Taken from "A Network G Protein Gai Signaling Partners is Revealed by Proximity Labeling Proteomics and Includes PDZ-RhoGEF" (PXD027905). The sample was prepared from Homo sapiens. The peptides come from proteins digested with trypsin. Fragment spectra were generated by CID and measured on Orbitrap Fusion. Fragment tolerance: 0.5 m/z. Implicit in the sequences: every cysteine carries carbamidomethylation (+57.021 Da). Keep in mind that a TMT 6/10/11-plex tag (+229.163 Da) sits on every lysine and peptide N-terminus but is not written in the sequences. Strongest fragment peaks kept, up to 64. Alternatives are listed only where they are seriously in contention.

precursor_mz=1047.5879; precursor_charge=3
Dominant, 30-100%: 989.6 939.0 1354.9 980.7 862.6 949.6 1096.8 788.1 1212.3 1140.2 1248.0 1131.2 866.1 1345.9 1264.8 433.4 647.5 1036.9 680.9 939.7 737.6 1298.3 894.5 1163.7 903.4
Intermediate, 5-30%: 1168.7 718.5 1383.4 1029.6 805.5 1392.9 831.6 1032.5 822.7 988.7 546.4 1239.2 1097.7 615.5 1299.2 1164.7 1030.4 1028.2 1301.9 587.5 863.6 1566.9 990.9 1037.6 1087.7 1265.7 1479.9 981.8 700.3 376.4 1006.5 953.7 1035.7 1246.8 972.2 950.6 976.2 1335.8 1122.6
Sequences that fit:
1. KPSGVGSSAMITSSGATITSGSATLGK, probability 99%
Calculated monoisotopic mass: 3139.7367 Da
Matched intensity: 80%
Bonds covered: 19 of 26
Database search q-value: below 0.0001
Protein match: Neuron navigator 3 (NAV3, Q8IVL0)
Taxon: Homo sapiens
Order taken from the database: P2-S7, S8-A9, I18-T19
Explained peaks: y1 376.4, y2 433.4, y3 546.4, y4 647.5, y5 718.5, y6 805.5, y7 862.6, y8 949.6, y10 1163.7, y11 1264.8, y12 1335.8, y13 1392.9, y14 1479.9, y15 1566.9, y20++ 1035.7, b1 587.5, b9++ 615.5, b10++ 680.9, b11++ 737.6, b12++ 788.1, b13++ 831.6, b15++ 903.4, b16++ 939.0, b17++ 989.6, b19++ 1096.8, b20++ 1140.2, b21++ 1168.7, b22++ 1212.3, b23++ 1248.0, b24++ 1298.3, b25++ 1354.9, b26++ 1383.4, y11-H2O 1246.8, b13-H2O++ 822.7, b15-H2O++ 894.5, b17-H2O++ 980.7, b19-H2O++ 1087.7, b20-H2O++ 1131.2, b25-H2O++ 1345.9, y7 iso1 863.6, y8 iso1 950.6, y10 iso1 1164.7, y11 iso1 1265.7